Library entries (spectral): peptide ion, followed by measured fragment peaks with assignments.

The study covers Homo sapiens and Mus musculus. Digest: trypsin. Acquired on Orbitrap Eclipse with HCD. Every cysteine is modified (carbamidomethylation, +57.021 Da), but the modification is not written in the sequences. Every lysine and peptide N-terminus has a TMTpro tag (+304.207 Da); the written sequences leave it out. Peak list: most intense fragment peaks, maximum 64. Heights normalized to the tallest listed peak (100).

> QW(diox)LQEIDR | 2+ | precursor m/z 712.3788
158.092=10%(y1-NH3) 174.055=9% 175.119=100%(y1) 181.475=16% 230.114=4%(int(QE-CO))
230.170=11% 233.180=9% 242.150=4%(int(LQ)) 255.110=5% 258.109=14%(int(QE))
273.120=13%(y2-NH3) 287.139=5% 290.146=7%(y2) 304.166=6%(int(W(diox)L-CO)) 305.215=18%(intact tag)
315.134=5% 322.241=4% 326.175=5% 332.161=6%(int(W(diox)L)) 348.257=11%
371.193=7%(int(LQE)) 386.204=4%(y3-NH3) 403.230=24%(y3) 405.279=14%(a1) 418.299=4%
433.273=26%(b1) 443.193=7% 450.300=12% 451.320=7% 460.219=6%(int(W(diox)LQ))
532.273=9%(y4) 572.236=6% 589.262=6%(int(W(diox)LQE)) 623.348=6%(a2) 643.305=4%(y5-NH3)
651.343=29%(b2) 660.331=9%(y5) 714.341=9% 736.431=7%(a3) 764.427=14%(b3)
773.415=24%(y6) 785.379=12% 799.395=4% 827.426=18% 892.484=12%(b4)
904.541=6% 946.465=7% 973.474=7%(y7-H2O) 974.458=85%(y7-NH3) 991.485=6%(y7)
1021.527=11%(b5) 1088.502=7% 1119.544=4% 1191.577=6% 1194.587=5%
1245.588=22% 1248.604=5% 1249.613=8% 1251.607=10% 1262.614=82%
1266.624=20% 1267.628=27% 1268.632=40% 1291.610=5%
Certainty: fairly confident, 90%

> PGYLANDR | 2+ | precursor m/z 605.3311
136.076=9%(Imm-Y) 147.076=6% 155.081=6% 158.092=10%(y1-NH3) 175.119=81%(y1)
181.473=16% 181.480=13% 230.170=12% 233.180=13% 240.098=10%
241.082=5% 257.125=6% 273.120=6%(y2-NH3) 290.147=6%(y2) 305.215=24%(intact tag)
318.145=12% 370.136=4% 374.102=14% 387.163=11%(y3-NH3) 403.233=5%
404.190=5%(y3) 418.299=12% 431.230=4% 433.222=5% 451.320=15%
459.289=15%(b2) 461.217=6% 475.226=9%(y4) 479.261=8% 546.306=6%
546.358=14% 551.831=9% 574.302=5% 580.363=6% 588.311=11%(y5)
594.357=17%(a3) 622.352=45%(b3) 677.401=6% 707.441=5%(a4) 731.337=5%
735.436=20%(b4) 751.373=5%(y6) 806.473=7%(b5) 807.443=5% 808.394=8%(y7)
874.408=8% 905.447=21% 941.518=8% 947.536=5% 959.458=4%
962.470=6% 977.483=7% 980.492=9% 1030.505=4% 1031.494=24%
1034.505=8% 1035.536=4%(b7) 1036.509=9% 1037.512=16% 1048.519=100%
1051.529=38% 1053.533=35% 1054.538=52% 1077.517=6%
Certainty: confident, 99%

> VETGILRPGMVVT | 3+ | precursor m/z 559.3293
120.065=22%(y1) 120.081=32% 136.076=30% 155.081=4% 181.478=16%
188.647=9% 201.123=7%(y2-H2O) 219.134=10%(y2) 230.170=7% 233.180=6%
253.166=6% 283.144=5% 286.122=6%(int(PGM)) 294.177=3% 305.214=17%(intact tag)
357.195=3% 376.288=13%(a1) 404.283=42%(b1) 451.320=31% 518.326=11%
533.325=11%(b2) 537.336=13%(b7++) 587.347=6% 598.388=18% 614.372=25%(b9++)
634.373=4%(b3) 652.398=3% 665.394=4% 665.895=91% 678.357=4%
679.397=8% 679.892=87%(b10++) 691.394=19%(b4) 714.927=3% 715.429=100%
728.933=4% 729.427=28%(b11++) 747.377=4% 748.380=6% 761.451=3%
762.454=6% 764.963=13% 765.388=5% 766.391=8% 781.441=6%
804.478=16%(b5) 872.501=4%(y8) 886.464=4% 897.532=6% 917.561=6%(b6)
1026.575=7% 1056.636=8%(b7-NH3) 1125.643=5%(y11-H2O) 1169.646=10% 1175.664=5%
1197.646=7% 1268.715=27% 1272.725=10% 1274.732=12% 1296.717=5%
1367.782=10% 1368.782=11% 1372.797=4% 1373.801=5%
Certainty: confident, 99%

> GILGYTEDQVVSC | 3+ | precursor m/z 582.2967
120.081=46% 136.076=69%(Imm-Y) 162.022=22% 175.119=14% 179.049=88%(y1)
181.477=64% 183.113=6% 187.640=6% 193.097=7% 199.108=8%
201.123=7% 203.103=8%(int(TE-CO)) 213.087=6%(int(TE-H2O)) 226.119=17% 227.066=10%
230.170=15% 231.097=11%(int(TE)) 233.180=12% 244.093=23%(int(DQ)) 248.070=8%(y2-H2O)
266.081=70%(y2) 275.155=7% 304.129=10% 305.215=40%(intact tag) 343.161=7%(int(DQV))
346.125=12%(int(TED)) 355.125=7%(int(EDQ-H2O)) 362.236=36%(b1) 373.136=7%(int(EDQ)) 376.252=19%
388.288=10% 404.283=12% 418.299=13% 447.325=23%(a2) 451.320=76%
455.272=9% 465.245=6% 475.263=7% 475.320=77%(b2) 491.279=9%
496.791=10% 508.341=15% 547.341=8% 552.368=13% 564.405=11%
567.347=6% 568.301=9% 588.346=10% 588.404=55%(b3) 623.405=9%
645.426=100%(b4) 676.358=22% 735.415=21% 780.493=18%(a5) 806.370=10%
808.488=51%(b5) 834.482=17% 837.479=10% 891.524=10%(b6-H2O) 904.468=26%
909.534=18%(b6) 919.455=7% 1059.593=7% 1153.603=13%(b8)
Certainty: confident, 99%